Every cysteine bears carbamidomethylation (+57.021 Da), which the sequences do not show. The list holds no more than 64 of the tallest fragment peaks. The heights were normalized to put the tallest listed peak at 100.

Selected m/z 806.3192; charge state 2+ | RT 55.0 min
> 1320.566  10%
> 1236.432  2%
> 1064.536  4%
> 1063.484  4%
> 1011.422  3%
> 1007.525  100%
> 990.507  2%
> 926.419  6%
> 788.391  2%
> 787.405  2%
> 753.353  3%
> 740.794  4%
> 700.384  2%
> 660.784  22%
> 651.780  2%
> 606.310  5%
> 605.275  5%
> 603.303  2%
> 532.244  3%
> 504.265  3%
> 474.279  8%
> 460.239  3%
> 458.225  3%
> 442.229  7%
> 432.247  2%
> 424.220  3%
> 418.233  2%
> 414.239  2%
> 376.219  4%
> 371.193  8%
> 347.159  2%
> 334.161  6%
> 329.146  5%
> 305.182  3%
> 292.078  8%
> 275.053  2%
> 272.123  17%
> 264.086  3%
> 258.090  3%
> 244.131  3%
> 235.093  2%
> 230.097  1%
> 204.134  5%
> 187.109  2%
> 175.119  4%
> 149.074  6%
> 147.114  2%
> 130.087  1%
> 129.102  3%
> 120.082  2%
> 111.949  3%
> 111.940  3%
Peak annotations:
m/z 147.114: y1 +K
m/z 204.134: y2 +G
m/z 305.182: y3 +T
m/z 376.219: y4 +A
m/z 926.419: y9
m/z 1063.484: y10 +H
m/z 532.244: y10 2+
m/z 1320.566: y12 +PC
m/z 660.784: y12 2+
m/z 740.794: y13 2+ +C
m/z 292.078: b2 +MC
m/z 1236.432: b10
m/z 129.102: y1-H2O
m/z 130.087: y1-NH3
m/z 187.109: y2-NH3
m/z 651.780: y12-H2O 2+
m/z 264.086: a2
Assignment: MCPCHGSQYDATGK
Certainty: 99%
Mods: only the fixed ones
Formula: C64H98N20O23S3
Calculated monoisotopic mass: 1610.6276 Da
Matched intensity: 27%
Backbone bonds with an ion: 8 of 13
Measured neutral mass: 1610.624 Da
Specificity: one end was not made by the enzyme
Order not shown by the fragments: P3-C4, G6-D10

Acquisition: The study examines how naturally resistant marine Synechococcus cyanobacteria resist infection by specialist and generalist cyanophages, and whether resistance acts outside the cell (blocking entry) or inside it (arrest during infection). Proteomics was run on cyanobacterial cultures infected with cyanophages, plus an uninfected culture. Sample conditions: organism: Synechococcus; treatment: cyanophage infection. Protease for the digest: trypsin. Instrument and fragmentation method: Q Exactive, HCD.